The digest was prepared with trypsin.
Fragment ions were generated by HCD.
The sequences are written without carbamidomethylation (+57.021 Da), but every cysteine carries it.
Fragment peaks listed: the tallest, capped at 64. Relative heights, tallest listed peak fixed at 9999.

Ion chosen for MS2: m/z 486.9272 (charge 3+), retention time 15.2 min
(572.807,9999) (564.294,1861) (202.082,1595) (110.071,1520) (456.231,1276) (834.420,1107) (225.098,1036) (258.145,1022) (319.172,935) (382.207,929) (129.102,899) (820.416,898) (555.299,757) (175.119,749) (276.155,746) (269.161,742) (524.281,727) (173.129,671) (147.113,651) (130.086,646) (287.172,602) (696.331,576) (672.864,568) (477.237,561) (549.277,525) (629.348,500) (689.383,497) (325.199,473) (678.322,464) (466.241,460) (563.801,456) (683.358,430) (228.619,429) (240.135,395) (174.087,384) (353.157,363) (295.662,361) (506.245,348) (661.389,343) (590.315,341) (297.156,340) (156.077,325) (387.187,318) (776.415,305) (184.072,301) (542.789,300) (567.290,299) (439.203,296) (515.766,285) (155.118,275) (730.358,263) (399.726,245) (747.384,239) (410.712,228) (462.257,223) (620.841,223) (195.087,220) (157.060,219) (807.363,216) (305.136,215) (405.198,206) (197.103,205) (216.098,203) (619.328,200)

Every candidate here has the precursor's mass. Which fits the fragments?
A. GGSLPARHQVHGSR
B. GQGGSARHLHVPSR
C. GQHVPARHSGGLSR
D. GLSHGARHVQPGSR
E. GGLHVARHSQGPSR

Best fit: A
Matched ions (b and y): 14 for A, 1 for B, 2 for C, 3 for D and 2 for E.

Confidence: confident
Labelled peaks:
110.071 immonium H
174.087 a3
175.119 y1
184.072 b3-H2O
195.087 internal HG
202.082 b3
228.619 y4++
240.135 internal GSL-H2O
258.145 internal GSL
297.156 b4-H2O
319.172 y3
325.199 internal PAR
410.712 y7++
439.203 y4-NH3
456.231 y4
462.257 internal PARH
515.766 y9-NH3++
524.281 y9++
555.299 y5
563.801 y10-H2O++
564.294 y10-NH3++
572.807 y10++
590.315 b12-H2O++
620.841 y11-NH3++
629.348 y11++
672.864 y12++
683.358 y6
689.383 internal PARHQV
776.415 b8
820.416 y7